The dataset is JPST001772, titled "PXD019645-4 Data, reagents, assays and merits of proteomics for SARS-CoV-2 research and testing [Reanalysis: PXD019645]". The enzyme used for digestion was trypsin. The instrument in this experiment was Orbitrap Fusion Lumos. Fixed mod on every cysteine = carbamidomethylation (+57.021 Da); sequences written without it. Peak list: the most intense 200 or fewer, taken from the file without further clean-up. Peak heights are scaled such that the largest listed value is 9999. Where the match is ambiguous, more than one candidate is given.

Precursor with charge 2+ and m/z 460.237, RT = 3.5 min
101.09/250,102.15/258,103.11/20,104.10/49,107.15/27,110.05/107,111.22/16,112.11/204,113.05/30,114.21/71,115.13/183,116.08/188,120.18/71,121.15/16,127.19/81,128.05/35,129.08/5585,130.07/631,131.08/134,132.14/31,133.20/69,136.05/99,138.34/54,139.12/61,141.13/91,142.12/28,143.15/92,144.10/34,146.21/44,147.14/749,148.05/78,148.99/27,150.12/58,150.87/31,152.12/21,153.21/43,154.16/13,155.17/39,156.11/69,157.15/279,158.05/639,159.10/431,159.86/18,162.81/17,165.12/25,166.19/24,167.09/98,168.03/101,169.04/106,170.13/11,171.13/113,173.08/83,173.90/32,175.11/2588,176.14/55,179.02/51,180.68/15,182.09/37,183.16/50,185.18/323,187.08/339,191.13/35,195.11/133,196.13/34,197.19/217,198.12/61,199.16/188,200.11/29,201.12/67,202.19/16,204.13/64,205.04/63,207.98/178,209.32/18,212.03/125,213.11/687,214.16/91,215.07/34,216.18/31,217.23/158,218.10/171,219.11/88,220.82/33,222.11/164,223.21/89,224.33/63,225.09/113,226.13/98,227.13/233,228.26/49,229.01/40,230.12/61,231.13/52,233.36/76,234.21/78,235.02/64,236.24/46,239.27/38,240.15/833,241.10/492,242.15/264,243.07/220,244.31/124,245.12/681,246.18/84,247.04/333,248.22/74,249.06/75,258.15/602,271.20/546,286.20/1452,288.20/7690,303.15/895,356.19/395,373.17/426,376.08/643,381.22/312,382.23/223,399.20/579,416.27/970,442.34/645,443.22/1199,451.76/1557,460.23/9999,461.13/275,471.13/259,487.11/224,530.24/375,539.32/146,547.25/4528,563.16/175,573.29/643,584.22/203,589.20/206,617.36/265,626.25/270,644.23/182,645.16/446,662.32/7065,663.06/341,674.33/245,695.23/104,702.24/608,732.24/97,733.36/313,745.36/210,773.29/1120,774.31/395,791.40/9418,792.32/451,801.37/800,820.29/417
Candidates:
1. KEDMLQR [0.80]
2. KEDVAMAR [0.20]
More than one sequence is compatible with the scan.
Neutral mass: 918.459 Da
Identified fragments, assuming the first: 258.15 -> b2; 373.17 -> b3; 416.27 -> y3; 662.32 -> y5; 745.36 -> b6; 791.40 -> y6